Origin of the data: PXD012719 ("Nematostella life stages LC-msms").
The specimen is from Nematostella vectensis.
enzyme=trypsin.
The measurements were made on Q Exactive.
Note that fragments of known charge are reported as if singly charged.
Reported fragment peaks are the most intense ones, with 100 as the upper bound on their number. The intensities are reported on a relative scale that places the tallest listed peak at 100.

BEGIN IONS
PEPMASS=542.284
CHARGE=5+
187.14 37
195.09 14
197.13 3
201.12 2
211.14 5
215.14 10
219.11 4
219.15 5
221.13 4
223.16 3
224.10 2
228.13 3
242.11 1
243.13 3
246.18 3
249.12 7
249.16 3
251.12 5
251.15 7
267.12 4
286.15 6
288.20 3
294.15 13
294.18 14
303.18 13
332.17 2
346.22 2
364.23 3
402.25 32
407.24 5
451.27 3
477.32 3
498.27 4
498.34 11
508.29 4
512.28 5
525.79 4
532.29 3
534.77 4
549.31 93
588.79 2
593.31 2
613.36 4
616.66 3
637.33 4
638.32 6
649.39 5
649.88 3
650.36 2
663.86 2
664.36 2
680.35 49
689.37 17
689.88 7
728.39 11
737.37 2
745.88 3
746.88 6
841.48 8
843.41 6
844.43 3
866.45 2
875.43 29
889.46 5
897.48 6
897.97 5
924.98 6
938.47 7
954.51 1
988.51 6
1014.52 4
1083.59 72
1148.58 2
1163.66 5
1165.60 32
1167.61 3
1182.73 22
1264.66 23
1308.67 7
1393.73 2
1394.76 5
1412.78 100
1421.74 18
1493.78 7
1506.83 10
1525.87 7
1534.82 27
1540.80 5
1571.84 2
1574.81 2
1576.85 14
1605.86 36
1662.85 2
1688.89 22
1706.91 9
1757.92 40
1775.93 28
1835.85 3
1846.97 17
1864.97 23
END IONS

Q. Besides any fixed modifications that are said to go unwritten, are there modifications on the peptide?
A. None.

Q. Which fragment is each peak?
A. 187.14 internal LT-CO, 195.09 b2, 197.13 internal LT-H2O, 215.14 internal LT, 228.13 internal VQ, 243.13 internal EL, 286.15 y2-NH3, 294.15 b3, 303.18 y2, 332.17 y5-NH3²⁺, 402.25 y3, 407.24 b4, 451.27 internal HVLT, 508.29 b5, 512.28 b13³⁺, 525.79 b9²⁺, 532.29 y4-NH3, 549.31 y4, 637.33 b6, 680.35 y5, 843.41 y6, 897.48 b16²⁺, 1014.52 b18²⁺, 1308.67 b11, 1393.73 a12, 1421.74 b12, 1506.83 a13, 1534.82 b13, 1605.86 b14, 1688.89 b15-H2O, 1706.91 b15, 1775.93 b16-H2O, 1846.97 b17-H2O, 1864.97 b17

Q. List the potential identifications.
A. GHVLTEKEREELLATSAYMFVQR 99%